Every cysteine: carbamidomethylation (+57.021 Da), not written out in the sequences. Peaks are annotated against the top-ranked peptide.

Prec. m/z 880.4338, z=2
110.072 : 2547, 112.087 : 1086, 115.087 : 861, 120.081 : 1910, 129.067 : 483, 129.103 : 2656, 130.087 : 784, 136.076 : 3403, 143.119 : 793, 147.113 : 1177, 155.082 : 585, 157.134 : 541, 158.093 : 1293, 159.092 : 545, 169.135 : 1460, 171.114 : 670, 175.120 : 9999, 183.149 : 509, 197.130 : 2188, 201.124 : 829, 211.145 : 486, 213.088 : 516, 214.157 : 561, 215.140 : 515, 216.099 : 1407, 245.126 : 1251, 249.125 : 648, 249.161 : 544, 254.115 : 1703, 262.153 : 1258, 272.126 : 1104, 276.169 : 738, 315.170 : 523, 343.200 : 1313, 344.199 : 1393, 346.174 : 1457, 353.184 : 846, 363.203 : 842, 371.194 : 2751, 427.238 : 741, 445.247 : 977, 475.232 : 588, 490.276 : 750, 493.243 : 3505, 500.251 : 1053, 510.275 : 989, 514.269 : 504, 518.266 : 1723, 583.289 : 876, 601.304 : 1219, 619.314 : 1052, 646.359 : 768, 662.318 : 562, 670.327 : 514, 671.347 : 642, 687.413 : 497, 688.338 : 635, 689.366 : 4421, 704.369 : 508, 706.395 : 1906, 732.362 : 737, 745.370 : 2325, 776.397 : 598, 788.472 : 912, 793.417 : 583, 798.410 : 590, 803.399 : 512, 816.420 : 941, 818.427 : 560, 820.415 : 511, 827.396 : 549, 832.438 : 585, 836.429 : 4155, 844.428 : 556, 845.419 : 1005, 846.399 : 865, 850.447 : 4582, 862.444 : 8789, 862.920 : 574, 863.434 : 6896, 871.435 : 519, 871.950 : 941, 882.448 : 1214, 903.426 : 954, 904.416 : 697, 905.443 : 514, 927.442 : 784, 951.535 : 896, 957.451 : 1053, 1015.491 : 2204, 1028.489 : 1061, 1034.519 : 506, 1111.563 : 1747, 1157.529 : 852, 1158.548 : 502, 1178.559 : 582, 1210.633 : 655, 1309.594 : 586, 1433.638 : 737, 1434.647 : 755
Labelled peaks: 175.120 y(1) +R; 745.370 y(5); 957.451 y(7) +PD; 1028.489 y(8) +A; 1157.529 y(9) +E; 1433.638 y(11) +FE; 171.114 b(2) +GL; 732.362 b(6); 803.399 b(7) +A; 1015.491 b(9) +PD; 1178.559 b(10) +Y; 1309.594 b(11) +M; 158.093 y(1)-NH3; 882.448 b(8)-H2O; 143.119 a(2); 704.369 a(6); 871.435 parent-H2O^2; 112.087 immonium R-NH3; 120.081 immonium F; 136.076 immonium Y; 1434.647 y(11) 13C
Likeliest peptide: GLRFEEAPDYMYLR
Estimated confidence: very high, 99%
Lower-ranked matches: n/a
Modifications: none
Monoisotopic mass: 1758.8399 Da
Precursor error: +7.4 ppm
Matched intensity: 25%
Bonds covered: 9 of 13
Species: Homo sapiens
Precursor neutral mass: 1758.853 Da
Residues the ladder does not order: G1-L2, F4-E5, P8-D9, Y12-L13

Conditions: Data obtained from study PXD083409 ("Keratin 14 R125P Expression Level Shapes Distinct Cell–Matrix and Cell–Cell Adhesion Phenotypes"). Taxon: Homo sapiens. Sample details: material: integrin adhesion complexes from keratinocytes; time: 72 h culture; extract: DTBP-crosslinked integrin adhesion complex isolation, in-gel trypsin digestion. Enzyme used for proteolysis: trypsin. Acquisition was done on Q Exactive HF.